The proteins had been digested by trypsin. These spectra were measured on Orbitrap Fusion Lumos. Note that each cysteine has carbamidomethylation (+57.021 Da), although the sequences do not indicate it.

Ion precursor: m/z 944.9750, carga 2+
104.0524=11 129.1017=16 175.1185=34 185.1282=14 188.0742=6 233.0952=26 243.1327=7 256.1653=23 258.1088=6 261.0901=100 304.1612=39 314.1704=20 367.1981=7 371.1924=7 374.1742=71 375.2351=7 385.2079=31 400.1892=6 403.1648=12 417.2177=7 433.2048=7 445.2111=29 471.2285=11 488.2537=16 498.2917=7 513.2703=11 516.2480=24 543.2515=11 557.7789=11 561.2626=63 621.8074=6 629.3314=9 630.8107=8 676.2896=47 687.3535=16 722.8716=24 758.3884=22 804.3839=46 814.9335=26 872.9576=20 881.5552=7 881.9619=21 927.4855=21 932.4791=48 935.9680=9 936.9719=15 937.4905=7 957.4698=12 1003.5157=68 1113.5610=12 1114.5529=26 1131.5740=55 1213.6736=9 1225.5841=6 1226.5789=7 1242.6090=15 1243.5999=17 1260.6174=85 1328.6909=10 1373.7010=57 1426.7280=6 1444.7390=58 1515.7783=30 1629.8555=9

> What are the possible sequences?
MELAALEQAKKDQEER, 99%

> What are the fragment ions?
104.0524: M immonium
175.1185: y1
185.1282: int. LA
233.0952: a2
243.1327: int. EL
256.1653: int. LAA
258.1088: int. EQ
261.0901: b2
304.1612: y2
314.1704: int. ELA
371.1924: int. LEQ
374.1742: b3
385.2079: int. ELAA
417.2177: a4
433.2048: y3
445.2111: b4
488.2537: a5
516.2480: b5
543.2515: y4-H2O
557.7789: y9-NH3 2+
561.2626: y4
621.8074: y10-H2O 2+
629.3314: b6
630.8107: y10 2+
676.2896: y5
687.3535: y11 2+
722.8716: y12 2+
804.3839: y6
814.9335: y14 2+
932.4791: y7
935.9680: precursor-H2O 2+
957.4698: b9
1003.5157: y8
1113.5610: y9-H2O
1114.5529: y9-NH3
1131.5740: y9
1242.6090: y10-H2O
1243.5999: y10-NH3
1260.6174: y10
1328.6909: b12
1373.7010: y11
1426.7280: y12-H2O
1444.7390: y12
1515.7783: y13

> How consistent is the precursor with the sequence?
The expected m/z is 944.9753, making the error -0.3 ppm.

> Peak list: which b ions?
b2, b3, b4, b5, b6, b9 and b12.

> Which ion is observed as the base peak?
Peak at m/z 261.0901, assigned b2: the first 2 residues (ME), charge 1+.

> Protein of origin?
Energy transducer TonB (CTM59_03910, A0A2M8TMU7), residues 75 to 90; the same sequence is also encoded elsewhere (other genes: 5).